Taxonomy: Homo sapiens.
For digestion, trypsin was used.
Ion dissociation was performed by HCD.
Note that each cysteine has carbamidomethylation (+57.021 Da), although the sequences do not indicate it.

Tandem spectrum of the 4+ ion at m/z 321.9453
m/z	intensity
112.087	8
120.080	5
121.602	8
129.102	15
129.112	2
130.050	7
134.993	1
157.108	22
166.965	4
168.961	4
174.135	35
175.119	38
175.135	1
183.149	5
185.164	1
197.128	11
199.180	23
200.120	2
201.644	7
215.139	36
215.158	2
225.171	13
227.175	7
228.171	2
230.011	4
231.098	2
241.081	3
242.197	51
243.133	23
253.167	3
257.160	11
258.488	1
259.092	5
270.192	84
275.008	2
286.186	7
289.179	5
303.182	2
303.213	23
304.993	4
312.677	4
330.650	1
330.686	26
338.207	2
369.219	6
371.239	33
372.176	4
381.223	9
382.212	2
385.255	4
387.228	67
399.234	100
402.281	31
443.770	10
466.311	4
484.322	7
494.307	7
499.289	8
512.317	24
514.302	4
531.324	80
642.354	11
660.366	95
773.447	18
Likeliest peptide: RIELLEEVKR (confidence 99%)
Molecular formula: C56H101N17O17
Calculated mass: 1283.7561 Da
Error: -3.1 ppm
Intensity explained: 86%
Bonds covered: 8 of 9
Protein: RNA helicase aquarius (AQR, O60306)
Taxon: Homo sapiens
Stretches of unproven order: R1-I2
Fragment assignments:
  112.09 imm(R-NH3)
  129.11 a1
  157.11 y1-H2O
  175.12 y1
  199.18 LL-CO internal
  200.12 b3++
  201.64 y3++
  215.14 IE-CO internal
  227.18 LL internal
  228.17 VK internal
  231.10 EE-CO internal
  241.08 EE-H2O internal
  242.20 a2
  243.13 IE internal
  253.17 b2-NH3
  257.16 y4-H2O++
  258.49 y6+++
  259.09 EE internal
  270.19 b2
  286.19 y2-NH3
  303.21 y2
  330.69 y5++
  371.24 a3
  372.18 LEE internal
  381.22 b3-H2O
  385.26 y3-NH3
  387.23 y6++
  399.23 b3
  402.28 y3
  443.77 y7++
  484.32 a4
  494.31 b4-H2O
  499.29 y8-H2O++
  512.32 b4
  514.30 y4-NH3
  531.32 y4
  642.35 y5-H2O
  660.37 y5
  773.45 y6